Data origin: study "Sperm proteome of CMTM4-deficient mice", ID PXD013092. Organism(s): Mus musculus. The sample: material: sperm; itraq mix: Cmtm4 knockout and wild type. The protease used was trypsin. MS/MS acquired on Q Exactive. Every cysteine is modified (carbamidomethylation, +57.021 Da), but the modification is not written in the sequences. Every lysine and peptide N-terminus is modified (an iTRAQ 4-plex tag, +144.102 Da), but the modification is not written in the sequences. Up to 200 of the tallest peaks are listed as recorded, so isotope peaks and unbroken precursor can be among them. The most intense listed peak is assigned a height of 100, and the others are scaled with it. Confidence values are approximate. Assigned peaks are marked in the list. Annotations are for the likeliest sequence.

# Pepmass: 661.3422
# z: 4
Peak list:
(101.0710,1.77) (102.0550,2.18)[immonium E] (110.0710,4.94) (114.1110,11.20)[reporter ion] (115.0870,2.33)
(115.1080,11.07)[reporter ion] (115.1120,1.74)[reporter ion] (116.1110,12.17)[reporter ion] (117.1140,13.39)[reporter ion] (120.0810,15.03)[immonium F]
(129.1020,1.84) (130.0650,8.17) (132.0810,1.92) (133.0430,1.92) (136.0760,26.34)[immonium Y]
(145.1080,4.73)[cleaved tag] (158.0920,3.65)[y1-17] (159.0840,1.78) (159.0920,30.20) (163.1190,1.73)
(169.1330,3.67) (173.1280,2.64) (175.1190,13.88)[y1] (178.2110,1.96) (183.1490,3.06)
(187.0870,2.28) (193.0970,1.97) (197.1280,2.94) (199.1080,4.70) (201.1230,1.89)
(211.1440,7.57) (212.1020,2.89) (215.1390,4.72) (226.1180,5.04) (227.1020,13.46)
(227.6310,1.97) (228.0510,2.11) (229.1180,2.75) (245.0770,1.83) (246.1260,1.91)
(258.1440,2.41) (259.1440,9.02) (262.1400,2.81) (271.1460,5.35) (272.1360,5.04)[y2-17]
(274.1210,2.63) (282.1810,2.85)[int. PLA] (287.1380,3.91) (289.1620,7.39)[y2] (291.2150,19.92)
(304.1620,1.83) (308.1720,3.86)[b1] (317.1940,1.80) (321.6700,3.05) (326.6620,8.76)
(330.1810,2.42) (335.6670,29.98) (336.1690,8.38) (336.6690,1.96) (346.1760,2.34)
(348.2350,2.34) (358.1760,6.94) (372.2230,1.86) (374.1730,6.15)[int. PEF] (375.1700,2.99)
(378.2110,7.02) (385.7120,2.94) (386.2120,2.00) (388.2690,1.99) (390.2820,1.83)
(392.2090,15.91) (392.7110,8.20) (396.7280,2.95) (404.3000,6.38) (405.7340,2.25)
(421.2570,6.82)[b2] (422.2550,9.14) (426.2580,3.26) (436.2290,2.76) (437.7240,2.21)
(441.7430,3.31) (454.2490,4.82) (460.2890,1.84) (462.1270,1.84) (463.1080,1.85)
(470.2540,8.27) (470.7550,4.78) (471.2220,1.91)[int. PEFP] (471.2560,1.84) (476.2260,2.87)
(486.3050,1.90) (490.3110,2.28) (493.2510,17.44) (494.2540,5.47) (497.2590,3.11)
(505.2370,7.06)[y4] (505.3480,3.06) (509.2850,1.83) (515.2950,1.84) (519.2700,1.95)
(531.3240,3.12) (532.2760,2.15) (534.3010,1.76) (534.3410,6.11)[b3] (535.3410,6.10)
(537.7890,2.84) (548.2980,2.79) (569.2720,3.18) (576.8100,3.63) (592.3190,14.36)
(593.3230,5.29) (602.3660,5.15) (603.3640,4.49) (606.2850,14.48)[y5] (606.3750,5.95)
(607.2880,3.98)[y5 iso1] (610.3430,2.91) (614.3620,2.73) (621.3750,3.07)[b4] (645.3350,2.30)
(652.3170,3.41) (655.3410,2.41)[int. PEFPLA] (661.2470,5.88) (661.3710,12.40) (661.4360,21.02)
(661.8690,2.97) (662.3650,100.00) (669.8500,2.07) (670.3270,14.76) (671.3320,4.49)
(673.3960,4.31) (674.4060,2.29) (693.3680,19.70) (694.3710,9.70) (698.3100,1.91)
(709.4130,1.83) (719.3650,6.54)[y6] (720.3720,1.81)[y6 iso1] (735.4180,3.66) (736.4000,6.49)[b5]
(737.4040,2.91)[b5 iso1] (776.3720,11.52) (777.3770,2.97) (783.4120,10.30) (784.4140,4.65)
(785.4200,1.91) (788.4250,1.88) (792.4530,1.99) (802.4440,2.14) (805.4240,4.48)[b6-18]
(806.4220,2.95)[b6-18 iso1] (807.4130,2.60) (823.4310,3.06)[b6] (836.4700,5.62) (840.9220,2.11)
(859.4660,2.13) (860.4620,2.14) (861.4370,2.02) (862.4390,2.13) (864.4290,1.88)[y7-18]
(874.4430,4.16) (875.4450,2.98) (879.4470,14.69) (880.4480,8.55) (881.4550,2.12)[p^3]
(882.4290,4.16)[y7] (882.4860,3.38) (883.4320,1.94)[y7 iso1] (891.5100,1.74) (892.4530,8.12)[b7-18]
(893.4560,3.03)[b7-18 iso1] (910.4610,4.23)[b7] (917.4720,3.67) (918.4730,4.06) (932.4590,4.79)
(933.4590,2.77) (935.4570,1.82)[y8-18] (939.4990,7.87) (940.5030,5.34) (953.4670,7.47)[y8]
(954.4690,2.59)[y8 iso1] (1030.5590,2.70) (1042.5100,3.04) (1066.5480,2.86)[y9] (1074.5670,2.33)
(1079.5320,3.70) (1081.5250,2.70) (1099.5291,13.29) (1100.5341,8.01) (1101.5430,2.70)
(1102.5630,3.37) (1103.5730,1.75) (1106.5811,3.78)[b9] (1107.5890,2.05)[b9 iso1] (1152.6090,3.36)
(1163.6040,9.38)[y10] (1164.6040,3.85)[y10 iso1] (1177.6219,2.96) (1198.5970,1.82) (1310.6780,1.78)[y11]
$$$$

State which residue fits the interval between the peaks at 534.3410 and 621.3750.
The separation is 87.0340, consistent with serine (S) at residue mass 87.0320.

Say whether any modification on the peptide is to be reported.
Nope.

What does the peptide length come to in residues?
Length: 22 residues.

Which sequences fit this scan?
YILSDSSPVPEFPLAYLTSENR
Match probability: 99%

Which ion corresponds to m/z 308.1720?
m/z 308.1720 is assigned as b1, that is, the first residue (Y), charge 1+.